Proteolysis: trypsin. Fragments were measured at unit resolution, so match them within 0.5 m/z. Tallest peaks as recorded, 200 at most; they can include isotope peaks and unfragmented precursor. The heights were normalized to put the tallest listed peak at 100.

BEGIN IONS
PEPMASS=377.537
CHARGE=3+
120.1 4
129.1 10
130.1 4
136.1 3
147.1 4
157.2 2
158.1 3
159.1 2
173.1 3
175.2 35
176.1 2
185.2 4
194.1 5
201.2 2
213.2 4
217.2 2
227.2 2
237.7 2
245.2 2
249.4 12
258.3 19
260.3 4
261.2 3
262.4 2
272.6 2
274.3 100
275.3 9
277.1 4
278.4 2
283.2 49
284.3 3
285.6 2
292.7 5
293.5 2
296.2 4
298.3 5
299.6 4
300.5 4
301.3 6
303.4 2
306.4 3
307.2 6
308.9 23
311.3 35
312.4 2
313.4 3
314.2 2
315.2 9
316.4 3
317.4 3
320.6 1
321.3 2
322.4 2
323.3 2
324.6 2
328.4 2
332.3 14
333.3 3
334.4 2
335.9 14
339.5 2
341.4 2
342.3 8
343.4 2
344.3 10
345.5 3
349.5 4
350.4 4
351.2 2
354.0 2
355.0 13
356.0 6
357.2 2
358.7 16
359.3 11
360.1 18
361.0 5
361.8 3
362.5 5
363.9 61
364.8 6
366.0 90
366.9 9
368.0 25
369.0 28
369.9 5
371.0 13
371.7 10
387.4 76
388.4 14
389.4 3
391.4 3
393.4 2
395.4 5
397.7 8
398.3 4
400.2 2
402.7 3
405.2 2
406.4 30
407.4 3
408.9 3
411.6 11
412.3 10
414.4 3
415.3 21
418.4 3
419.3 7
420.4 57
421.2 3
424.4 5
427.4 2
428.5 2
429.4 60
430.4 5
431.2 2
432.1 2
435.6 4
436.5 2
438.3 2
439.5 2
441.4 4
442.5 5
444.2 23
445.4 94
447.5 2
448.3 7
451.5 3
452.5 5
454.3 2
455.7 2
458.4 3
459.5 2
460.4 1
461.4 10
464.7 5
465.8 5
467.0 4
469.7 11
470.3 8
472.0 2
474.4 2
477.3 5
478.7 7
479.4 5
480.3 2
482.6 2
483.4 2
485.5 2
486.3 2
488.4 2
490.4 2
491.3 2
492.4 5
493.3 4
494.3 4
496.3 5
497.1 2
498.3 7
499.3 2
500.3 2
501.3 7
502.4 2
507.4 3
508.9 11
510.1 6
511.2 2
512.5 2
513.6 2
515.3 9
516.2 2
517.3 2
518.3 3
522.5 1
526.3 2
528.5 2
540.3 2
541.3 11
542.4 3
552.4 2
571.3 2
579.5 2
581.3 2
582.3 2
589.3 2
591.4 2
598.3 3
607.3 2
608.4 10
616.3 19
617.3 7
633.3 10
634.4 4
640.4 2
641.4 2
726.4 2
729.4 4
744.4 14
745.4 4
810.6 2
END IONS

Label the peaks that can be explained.
y1 175.2, y4++ 258.3, y2 274.3, b5++ 308.9, b2 315.2, y6++ 344.3, b6-H2O++ 363.9, y3 387.4, y3 isotope 388.4, b7-H2O++ 420.4, b7++ 429.4, b3 444.2, b4 501.3, b4 isotope 502.4, y4 515.3, y4 isotope 516.2, b5 616.3, b5 isotope 617.3, b6 744.4, b6 isotope 745.4

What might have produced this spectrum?
KWEGDQLVR - confident

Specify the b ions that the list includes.
b2, b3, b4, b5, b6 and b7.

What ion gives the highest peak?
The peak at m/z 274.3 comes from y2, that is, the last 2 residues (VR), charge 1+.

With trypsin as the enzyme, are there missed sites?
1 altogether: after K1.